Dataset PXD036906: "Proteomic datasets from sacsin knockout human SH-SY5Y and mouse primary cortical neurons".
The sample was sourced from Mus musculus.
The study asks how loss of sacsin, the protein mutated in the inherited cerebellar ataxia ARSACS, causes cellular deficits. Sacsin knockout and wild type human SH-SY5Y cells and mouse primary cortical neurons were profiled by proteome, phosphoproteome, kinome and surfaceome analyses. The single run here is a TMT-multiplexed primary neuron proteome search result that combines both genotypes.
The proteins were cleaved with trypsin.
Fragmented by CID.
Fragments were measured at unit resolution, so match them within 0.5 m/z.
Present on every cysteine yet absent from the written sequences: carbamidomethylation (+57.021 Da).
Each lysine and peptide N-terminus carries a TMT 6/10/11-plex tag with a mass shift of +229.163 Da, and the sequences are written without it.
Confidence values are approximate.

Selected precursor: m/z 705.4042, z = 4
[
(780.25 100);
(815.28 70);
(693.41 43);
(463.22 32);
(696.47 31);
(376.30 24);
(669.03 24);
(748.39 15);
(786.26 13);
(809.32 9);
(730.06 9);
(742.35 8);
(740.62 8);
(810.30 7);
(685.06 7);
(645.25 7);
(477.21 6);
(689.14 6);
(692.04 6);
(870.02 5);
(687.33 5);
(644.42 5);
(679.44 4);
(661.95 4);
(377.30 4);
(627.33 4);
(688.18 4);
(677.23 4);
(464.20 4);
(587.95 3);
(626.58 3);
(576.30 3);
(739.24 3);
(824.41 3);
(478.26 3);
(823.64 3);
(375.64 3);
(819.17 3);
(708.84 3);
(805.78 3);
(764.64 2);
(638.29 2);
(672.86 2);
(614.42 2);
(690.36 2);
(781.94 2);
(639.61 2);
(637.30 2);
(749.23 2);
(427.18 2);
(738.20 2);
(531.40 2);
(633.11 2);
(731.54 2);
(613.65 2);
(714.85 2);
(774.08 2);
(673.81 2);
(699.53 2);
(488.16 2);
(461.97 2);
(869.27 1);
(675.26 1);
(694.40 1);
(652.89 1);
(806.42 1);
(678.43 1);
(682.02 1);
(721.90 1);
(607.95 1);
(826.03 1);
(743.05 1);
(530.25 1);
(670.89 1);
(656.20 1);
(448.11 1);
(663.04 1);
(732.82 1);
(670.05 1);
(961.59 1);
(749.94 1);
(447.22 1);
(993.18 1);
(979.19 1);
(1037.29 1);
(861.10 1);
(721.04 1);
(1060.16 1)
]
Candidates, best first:
1) KPPPATGTATVMQTGSSATLSK 99%
Modified residues: only the fixed ones; Molecular formula: C114[13C]12H215N28[15N]3O38S; Monoisotopic mass: 2817.5879 Da; Precursor error: -0.1 ppm; Explained intensity: 18%; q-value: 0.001; Protein's organism: Mus musculus; Precursor neutral mass: 2817.588 Da
Identified fragments: {"376.30": "y_1", "377.30": "y_1 iso1", "463.22": "y_2", "464.20": "y_2 iso1", "576.30": "y_3", "677.23": "y_4", "678.43": "y_4 iso1", "740.62": "b_11++", "748.39": "y_5", "749.23": "y_5 iso1", "870.02": "b_13++"}